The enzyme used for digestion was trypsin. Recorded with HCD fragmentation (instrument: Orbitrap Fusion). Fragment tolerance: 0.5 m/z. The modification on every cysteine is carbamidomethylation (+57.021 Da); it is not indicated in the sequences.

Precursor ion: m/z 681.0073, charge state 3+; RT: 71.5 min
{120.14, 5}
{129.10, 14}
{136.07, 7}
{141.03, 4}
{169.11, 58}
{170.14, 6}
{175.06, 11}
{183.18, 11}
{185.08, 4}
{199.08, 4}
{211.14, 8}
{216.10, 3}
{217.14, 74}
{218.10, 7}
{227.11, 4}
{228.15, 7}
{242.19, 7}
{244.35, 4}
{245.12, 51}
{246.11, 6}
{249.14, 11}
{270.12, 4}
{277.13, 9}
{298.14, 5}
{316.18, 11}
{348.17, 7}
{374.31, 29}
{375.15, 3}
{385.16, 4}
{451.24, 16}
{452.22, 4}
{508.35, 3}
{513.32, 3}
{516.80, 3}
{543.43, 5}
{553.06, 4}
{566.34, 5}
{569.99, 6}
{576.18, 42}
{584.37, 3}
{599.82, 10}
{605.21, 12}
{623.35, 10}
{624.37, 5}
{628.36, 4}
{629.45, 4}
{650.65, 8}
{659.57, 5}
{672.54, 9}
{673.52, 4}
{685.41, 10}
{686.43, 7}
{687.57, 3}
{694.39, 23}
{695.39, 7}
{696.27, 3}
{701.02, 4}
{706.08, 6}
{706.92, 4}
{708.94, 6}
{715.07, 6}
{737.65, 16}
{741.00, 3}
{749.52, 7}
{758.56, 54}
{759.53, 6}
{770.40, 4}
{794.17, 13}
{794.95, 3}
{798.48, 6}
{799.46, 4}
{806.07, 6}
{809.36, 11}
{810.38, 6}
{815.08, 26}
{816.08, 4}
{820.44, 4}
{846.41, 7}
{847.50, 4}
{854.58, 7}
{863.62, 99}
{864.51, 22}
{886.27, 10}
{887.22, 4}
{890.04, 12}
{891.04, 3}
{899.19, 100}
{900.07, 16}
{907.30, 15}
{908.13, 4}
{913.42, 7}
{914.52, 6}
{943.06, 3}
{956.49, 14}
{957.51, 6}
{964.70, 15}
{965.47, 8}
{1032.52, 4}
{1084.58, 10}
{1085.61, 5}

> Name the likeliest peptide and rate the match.
IMAPLSQSEKFDAGDYIR
How sure: near certain

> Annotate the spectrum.
120.14: Imm-F, 136.07: Imm-Y, 175.06: y1, 217.14: a2, 227.11: b2-H2O, 245.12: b2, 298.14: b3-H2O, 316.18: b3, 451.24: y3, 452.22: y3 13C, 566.34: y4, 576.18: y15+++, 599.82: y16+++, 605.21: y5-H2O, 623.35: y5, 694.39: y6, 695.39: y6 13C, 758.56: y13++, 809.36: y7, 815.08: y14++, 863.62: y15++, 890.04: y16-H2O++, 899.19: y16++, 956.49: y8, 964.70: y17++, 1084.58: y9

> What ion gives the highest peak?
Ion: y16++. m/z: 899.19. Corresponds to the last 16 residues (APLSQSEKFDAGDYIR), charge 2+.

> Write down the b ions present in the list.
b2 and b3.